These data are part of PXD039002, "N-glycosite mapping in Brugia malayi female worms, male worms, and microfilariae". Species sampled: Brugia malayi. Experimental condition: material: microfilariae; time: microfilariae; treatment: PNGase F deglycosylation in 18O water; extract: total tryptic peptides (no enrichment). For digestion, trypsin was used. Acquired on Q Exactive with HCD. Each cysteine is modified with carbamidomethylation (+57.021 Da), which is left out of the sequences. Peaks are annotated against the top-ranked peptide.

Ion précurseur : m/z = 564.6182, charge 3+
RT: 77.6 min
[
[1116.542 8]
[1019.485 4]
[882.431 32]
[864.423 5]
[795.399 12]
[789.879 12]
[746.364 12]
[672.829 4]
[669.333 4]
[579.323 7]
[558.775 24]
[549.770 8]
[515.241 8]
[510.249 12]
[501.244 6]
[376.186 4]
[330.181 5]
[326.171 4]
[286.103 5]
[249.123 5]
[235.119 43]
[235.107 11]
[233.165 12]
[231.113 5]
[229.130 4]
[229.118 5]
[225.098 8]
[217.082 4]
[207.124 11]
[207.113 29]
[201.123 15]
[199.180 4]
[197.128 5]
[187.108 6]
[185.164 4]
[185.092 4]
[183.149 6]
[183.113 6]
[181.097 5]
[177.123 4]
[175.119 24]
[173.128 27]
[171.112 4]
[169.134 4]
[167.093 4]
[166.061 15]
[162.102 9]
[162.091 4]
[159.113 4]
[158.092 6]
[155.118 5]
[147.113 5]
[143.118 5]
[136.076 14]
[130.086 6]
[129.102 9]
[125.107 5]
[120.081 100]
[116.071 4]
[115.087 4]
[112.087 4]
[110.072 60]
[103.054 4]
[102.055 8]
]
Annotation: 102.055 -> immonium E | 110.072 -> immonium H | 112.087 -> immonium R-17 | 120.081 -> immonium F | 143.118 -> int VA-28 | 158.092 -> y1-17 | 159.113 -> int SV-28 | 171.112 -> int VA | 173.128 -> a2 | 175.119 -> y1 | 183.113 -> b2-18 | 187.108 -> int SV | 201.123 -> b2 | 207.113 -> int SF-28 | 207.124 -> int PH-28 | 217.082 -> int SE | 225.098 -> int HS | 229.118 -> int LD | 229.130 -> y2-17 | 235.107 -> int SF | 235.119 -> int PH | 326.171 -> int LDP | 330.181 -> b3-18 | 376.186 -> int FLD | 501.244 -> y9-18^2+ | 510.249 -> y9^2+ | 549.770 -> y10-18^2+ | 558.775 -> y10^2+ | 579.323 -> y5 | 672.829 -> y12^2+ | 746.364 -> y13^2+ | 789.879 -> y14^2+ | 795.399 -> y7 | 864.423 -> y8-18 | 882.431 -> y8 | 1019.485 -> y9 | 1116.542 -> y10
Shortlist:
1. LSFLDPHSSEFSVAR [99%]
Mods: none | Intensity explained: 77% | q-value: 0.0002 | Protein: Lon protease homolog, mitochondrial (Bma-lonp-1, A0A0K0IZJ4)